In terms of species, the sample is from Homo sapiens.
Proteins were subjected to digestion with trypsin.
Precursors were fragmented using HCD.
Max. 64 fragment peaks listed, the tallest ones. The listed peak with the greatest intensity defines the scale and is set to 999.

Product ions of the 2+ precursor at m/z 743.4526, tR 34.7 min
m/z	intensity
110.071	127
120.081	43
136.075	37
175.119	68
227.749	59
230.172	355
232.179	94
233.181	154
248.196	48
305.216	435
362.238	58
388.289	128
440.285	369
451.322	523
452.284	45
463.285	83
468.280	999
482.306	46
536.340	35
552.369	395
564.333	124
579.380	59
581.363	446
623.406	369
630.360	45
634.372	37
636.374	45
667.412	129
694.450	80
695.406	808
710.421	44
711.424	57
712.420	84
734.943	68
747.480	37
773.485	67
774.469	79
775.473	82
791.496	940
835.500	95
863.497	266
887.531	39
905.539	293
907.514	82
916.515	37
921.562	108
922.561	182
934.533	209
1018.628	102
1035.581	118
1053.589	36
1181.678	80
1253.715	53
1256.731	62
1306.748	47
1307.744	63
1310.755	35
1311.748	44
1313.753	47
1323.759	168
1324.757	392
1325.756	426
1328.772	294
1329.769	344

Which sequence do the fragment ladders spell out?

Converting the precursor at m/z 743.4526 (2+) to neutral mass gives 1484.891 Da.

y ions in order from the C-terminus, measured from water plus a proton (19.018):
y1 451.322: +432.304 = K(+304.21)
y2 552.369: +101.047 = T
y3 623.406: +71.037 = A
y4 694.450: +71.044 = A
y5 791.496: +97.046 = P
y6 905.539: +114.043 = N
y7 1018.628: +113.089 = L/I
Between the last y ion and the whole peptide (MH+): 467.27 = Y with the terminal +304.21

b ladder from the N-terminus, baseline proton = 1.007:
b1 468.280: +467.273 = Y with the terminal +304.21
b2 581.363: +113.083 = L/I
b3 695.406: +114.043 = N
b5 863.497: +168.091 = a gap that may be A + P (this step gives no order)
b6 934.533: +71.036 = A
b7 1035.581: +101.048 = T
How far from the last b ion to MH+ minus water? 432.31 = K(+304.21)

Answer: the peptide is (+304.21)-YINPAATK(+304.21), with calculated mass 1484.885 Da. Telling L from I takes more than these masses.

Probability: 99%
Fragment ions: {"136.075": "Y immonium", "305.216": "tag ion", "440.285": "a1", "451.322": "y1", "468.280": "b1", "552.369": "y2", "581.363": "b2", "623.406": "y3", "667.412": "a3", "694.450": "y4", "695.406": "b3", "734.943": "p-NH3²⁺", "773.485": "y5-H2O", "774.469": "y5-NH3", "791.496": "y5", "835.500": "a5", "863.497": "b5", "887.531": "y6-H2O", "905.539": "y6", "916.515": "b6-H2O", "934.533": "b6", "1018.628": "y7", "1035.581": "b7"}